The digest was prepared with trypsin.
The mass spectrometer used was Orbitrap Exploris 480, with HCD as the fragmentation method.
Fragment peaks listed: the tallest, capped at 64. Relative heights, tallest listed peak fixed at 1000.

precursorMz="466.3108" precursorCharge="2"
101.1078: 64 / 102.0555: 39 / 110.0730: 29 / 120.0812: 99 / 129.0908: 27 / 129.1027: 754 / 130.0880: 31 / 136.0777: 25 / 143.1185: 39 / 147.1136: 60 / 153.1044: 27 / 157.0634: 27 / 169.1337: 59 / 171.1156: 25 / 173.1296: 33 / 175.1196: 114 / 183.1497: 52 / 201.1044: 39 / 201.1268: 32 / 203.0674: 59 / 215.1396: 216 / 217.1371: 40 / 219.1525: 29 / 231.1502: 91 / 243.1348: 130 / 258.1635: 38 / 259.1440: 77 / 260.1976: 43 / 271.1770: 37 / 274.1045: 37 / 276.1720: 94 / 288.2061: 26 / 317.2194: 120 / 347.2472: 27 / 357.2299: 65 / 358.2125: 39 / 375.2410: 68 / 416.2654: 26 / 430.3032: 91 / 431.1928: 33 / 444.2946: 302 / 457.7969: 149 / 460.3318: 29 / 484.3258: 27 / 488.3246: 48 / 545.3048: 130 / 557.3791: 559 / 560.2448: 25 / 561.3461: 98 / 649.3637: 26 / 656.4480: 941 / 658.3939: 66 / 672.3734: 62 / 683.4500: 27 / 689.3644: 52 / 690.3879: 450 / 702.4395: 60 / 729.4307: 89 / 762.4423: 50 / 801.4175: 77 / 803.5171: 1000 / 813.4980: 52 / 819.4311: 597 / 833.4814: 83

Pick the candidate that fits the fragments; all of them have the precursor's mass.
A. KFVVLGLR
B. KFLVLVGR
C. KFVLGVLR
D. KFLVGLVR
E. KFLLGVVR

KFVLGVLR, candidate C.

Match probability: 99%
Annotated peaks: 803.5171 y7, 656.4480 y6, 557.3791 y5, 444.2946 y4, 457.7969 precursor-NH3(2+), 175.1196 y1, 120.0812 imm(F), 276.1720 b2, 259.1440 b2-NH3, 375.2410 b3, 357.2299 b3-H2O, 101.1078 a1, 488.3246 b4, 358.2125 b3-NH3, 258.1635 b2-H2O, 271.1770 y2-NH3, 460.3318 a4, 347.2472 a3, 288.2061 y2